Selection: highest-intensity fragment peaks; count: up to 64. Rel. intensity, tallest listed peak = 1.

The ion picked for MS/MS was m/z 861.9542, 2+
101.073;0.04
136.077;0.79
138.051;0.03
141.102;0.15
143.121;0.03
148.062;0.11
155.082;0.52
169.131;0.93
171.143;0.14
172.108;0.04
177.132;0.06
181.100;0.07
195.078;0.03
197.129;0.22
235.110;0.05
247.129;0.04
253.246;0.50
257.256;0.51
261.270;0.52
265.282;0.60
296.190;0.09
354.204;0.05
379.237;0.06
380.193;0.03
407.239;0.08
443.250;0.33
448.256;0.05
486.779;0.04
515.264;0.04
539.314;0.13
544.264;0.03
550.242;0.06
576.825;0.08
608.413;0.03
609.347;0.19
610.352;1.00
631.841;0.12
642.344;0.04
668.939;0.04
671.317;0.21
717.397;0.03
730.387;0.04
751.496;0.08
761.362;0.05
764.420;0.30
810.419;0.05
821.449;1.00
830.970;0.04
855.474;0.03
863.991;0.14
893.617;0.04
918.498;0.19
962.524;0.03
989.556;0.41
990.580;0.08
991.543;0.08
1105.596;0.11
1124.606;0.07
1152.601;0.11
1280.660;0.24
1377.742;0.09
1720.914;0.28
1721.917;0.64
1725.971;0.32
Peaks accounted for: y1 +E 148.062 | y2 +V 247.129 | y4 +PV 443.250 | b2 +[+304.2071]-AY 539.314 | b3 +A 610.352 | b5 +PG 764.420 | b6 +G 821.449 | b7 +P 918.498 | b9 +AY 1152.601 | b10 +Q 1280.660 | a9 1124.606 | internal PGGPA 380.193 | imm(Y) 136.077
Putative peptide: [+304.2071]-AYAPGGPAYQPVVE - 99%
Modified residues: a TMTpro tag on the N-terminus
Calculated mass: 1721.8949 Da
Cleavages seen: 9 of 13
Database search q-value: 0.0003
Source protein: Bifunctional coenzyme A synthase (Coasy, G3HLX5)
Organism: Cricetulus griseus
Measured neutral mass: 1721.894 Da

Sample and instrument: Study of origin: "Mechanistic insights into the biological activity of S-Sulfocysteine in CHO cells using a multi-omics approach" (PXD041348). Taxon: Cricetulus griseus. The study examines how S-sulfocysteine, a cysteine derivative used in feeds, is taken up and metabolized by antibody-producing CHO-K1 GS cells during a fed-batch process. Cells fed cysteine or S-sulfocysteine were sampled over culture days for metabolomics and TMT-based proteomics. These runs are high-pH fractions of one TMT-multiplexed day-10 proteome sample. Digestion protease: trypsin. Measured on timsTOF Pro.